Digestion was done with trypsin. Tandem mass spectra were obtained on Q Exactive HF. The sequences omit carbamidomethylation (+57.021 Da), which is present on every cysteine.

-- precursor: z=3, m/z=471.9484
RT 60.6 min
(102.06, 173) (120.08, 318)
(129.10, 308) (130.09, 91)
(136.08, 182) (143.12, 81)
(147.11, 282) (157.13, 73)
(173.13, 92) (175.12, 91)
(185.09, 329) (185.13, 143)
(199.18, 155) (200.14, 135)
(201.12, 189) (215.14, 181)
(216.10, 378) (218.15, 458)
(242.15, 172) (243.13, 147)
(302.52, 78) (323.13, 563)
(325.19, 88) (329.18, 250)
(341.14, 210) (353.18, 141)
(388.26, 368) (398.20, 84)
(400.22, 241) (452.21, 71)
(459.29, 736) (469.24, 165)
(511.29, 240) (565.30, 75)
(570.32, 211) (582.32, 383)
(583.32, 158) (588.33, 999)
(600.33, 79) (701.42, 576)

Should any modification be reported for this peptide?
No reportable modification.

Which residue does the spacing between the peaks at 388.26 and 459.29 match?
A gap of 71.03 fits alanine (A), residue mass 71.04.

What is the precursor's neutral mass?
1412.823 Da [(m/z − 1.00728) × 3].

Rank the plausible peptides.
{"TNVAITLLEAGLAK": 0.98}

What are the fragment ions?
- Imm-E, 102.06
- y1-H2O, 129.10
- y1-NH3, 130.09
- y1, 147.11
- internal AI-CO, 157.13
- internal AI, 185.13
- y2-H2O, 200.14
- y2-NH3, 201.12
- internal IT, 215.14
- b2, 216.10
- y2, 218.15
- internal AGL, 242.15
- internal LE, 243.13
- y4, 388.26
- y5, 459.29
- y6-H2O, 570.32
- b6-H2O, 582.32
- y6, 588.33
- b6, 600.33
- y7, 701.42

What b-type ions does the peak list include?
b2 and b6.

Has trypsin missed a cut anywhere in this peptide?
None present.